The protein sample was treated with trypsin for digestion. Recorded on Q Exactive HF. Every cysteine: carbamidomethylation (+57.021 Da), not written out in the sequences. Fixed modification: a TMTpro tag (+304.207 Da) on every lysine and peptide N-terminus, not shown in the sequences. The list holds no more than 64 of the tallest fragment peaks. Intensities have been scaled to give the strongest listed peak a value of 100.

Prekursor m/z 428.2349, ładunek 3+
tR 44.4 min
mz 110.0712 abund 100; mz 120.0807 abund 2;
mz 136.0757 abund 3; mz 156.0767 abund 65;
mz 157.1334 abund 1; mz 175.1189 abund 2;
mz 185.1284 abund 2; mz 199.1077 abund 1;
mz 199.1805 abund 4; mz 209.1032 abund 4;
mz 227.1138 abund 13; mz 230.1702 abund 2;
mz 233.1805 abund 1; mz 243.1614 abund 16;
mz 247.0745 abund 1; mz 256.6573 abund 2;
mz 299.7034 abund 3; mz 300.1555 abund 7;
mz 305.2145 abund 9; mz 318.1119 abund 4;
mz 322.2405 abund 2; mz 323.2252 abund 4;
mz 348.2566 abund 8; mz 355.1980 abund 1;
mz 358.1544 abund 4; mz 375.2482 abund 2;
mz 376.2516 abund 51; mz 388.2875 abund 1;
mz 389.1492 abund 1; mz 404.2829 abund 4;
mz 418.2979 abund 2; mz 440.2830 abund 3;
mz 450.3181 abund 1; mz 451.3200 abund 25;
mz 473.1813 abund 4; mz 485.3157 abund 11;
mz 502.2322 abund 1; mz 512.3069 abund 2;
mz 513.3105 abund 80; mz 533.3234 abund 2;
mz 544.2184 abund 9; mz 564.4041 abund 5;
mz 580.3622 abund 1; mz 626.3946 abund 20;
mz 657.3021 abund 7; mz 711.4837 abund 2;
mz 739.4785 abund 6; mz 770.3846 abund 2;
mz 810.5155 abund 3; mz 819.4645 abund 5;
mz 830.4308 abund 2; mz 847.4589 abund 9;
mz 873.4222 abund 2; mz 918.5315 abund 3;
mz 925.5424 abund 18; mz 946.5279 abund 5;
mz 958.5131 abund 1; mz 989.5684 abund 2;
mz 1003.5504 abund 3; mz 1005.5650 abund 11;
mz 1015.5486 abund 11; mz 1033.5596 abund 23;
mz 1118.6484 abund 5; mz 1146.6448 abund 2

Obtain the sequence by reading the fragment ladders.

The uncharged mass of the precursor at m/z 428.2349 (3+) is 1281.683 Da.

From a start of water plus a proton (19.018), the y ions read from the C-terminal end:
y1 156.0767: +137.0589 = H
y2 227.1138: +71.0371 = A
y3 358.1544: +131.0406 = M
y4 473.1813: +115.0269 = D
y5 544.2184: +71.0371 = A
y6 657.3021: +113.0837 = L/I
y7 770.3846: +113.0825 = L/I
MH+ exceeds the last y ion by 512.31, corresponding to a mass that would fit A + H, after taking off the terminal +304.21

b series, read from the N-terminus, starting from a proton (1.007):
b1 376.2516: +375.2443 = A with the terminal +304.21
b2 513.3105: +137.0589 = H
b3 626.3946: +113.0841 = L/I
b4 739.4785: +113.0839 = L/I
b5 810.5155: +71.0370 = A
b6 925.5424: +115.0269 = D
Final b -> MH+ less water: 339.14 = residues left unassigned

The peptide matched here is AHLLADMAH; its mass is calculated as 1281.682 Da. These steps cannot tell L from I.

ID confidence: 99%
Fragment matches: 110.0712: imm(H), 513.3105: b2, 156.0767: y1, 376.2516: b1, 626.3946: b3, 925.5424: b6, 227.1138: y2, 485.3157: a2, 544.2184: y5, 305.2145: tag ion, 348.2566: a1, 300.1555: LAD internal, 657.3021: y6, 739.4785: b4, 358.1544: y3, 318.1119: ADM internal, 209.1032: y2-H2O, 473.1813: y4, 810.5155: b5, 770.3846: y7, 711.4837: a4, 185.1284: LA internal, 389.1492: ADMA internal, 157.1334: LA-CO internal, 247.0745: DM internal